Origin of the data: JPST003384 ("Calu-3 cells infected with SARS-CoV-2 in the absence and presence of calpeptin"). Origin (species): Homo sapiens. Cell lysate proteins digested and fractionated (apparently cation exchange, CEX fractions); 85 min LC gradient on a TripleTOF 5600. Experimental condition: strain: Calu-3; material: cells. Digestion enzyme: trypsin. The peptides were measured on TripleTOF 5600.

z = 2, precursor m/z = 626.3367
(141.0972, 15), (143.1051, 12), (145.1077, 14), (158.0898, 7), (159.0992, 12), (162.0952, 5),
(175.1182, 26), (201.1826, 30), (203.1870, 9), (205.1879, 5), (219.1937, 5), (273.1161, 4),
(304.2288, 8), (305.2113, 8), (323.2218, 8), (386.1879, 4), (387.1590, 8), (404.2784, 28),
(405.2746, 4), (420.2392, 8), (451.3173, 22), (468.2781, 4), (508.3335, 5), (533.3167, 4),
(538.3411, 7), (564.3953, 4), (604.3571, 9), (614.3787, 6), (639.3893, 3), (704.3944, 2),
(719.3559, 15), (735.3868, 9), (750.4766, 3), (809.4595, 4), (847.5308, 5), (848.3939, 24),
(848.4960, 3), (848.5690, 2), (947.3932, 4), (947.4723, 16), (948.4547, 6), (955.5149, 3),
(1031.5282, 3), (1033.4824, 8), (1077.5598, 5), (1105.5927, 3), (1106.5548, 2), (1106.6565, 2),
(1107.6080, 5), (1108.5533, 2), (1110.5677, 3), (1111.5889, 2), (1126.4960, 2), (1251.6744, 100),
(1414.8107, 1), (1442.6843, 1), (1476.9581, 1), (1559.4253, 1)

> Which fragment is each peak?
175.1182: y1 +R | 719.3559: y6 | 848.3939: y7 +E | 404.2784: b1 +[iTRAQ8plex]-V | 533.3167: b2 +E | 604.3571: b3 +A | 735.3868: b4 +M | 848.4960: b5 +L | 1077.5598: b7 +ND | 158.0898: y1-NH3 | 273.1161: y2-NH3 | 387.1590: y3-NH3 | 305.2113: cleaved tag

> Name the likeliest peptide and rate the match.
[iTRAQ8plex]-VEAMLNDR, 99%